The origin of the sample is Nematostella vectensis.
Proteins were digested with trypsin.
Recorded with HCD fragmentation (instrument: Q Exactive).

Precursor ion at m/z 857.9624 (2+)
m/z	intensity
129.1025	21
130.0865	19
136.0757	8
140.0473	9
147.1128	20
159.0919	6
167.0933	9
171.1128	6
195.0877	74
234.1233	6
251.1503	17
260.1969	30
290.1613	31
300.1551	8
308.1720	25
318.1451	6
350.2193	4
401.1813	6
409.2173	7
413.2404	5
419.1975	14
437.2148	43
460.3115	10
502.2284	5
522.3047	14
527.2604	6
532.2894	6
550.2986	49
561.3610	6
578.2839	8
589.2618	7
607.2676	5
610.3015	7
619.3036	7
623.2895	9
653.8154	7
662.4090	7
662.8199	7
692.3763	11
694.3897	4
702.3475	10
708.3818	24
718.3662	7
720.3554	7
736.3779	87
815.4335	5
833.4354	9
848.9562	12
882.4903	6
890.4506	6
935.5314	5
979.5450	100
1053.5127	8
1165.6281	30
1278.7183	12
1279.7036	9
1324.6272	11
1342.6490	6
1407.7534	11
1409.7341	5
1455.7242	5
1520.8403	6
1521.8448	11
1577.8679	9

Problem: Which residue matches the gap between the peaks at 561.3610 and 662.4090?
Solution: Measured gap 101.0480 versus residue mass 101.0477: a match to threonine (T).

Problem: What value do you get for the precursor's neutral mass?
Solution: That works out to 1713.910 Da: (m/z − 1.00728) × 2.

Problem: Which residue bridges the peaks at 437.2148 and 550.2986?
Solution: Measured gap 113.0838 versus residue mass 113.0841: a match to leucine or isoleucine (L/I).

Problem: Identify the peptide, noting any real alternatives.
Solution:
1. HGLELWPGYTTSILK	very high

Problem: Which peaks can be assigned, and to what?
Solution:
- 979.5450: y9
- 736.3779: b6
- 195.0877: b2
- 550.2986: b5
- 437.2148: b4
- 290.1613: b3-H2O
- 260.1969: y2
- 1165.6281: y10
- 308.1720: b3
- 708.3818: a6
- 129.1025: y1-H2O
- 147.1128: y1
- 130.0865: y1-NH3
- 522.3047: a5
- 1278.7183: y11
- 848.9562: prec-H2O++
- 1407.7534: y12
- 1521.8448: y13 13C
- 1324.6272: b12-H2O
- 460.3115: y4
- 167.0933: a2
- 1577.8679: y14
- 833.4354: b7
- 300.1551: internal GLE
- 1053.5127: b9
- 136.0757: imm(Y)
- 662.8199: b12-H2O++
- 718.3662: b6-H2O
- 662.4090: y6
- 409.2173: a4
- 619.3036: b11-H2O++
- 527.2604: b9++
- 1520.8403: y13
- 561.3610: y5
- 159.0919: imm(W)
- 171.1128: internal GL
- 882.4903: y8
- 318.1451: internal PGY
- 532.2894: b5-H2O
- 1342.6490: b12
- 890.4506: b8
- 413.2404: y7++
- 1455.7242: b13

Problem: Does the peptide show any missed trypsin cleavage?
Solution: There are none.

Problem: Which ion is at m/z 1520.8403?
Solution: That peak, m/z 1520.8403, is y13: the last 13 residues (LELWPGYTTSILK), charge 1+.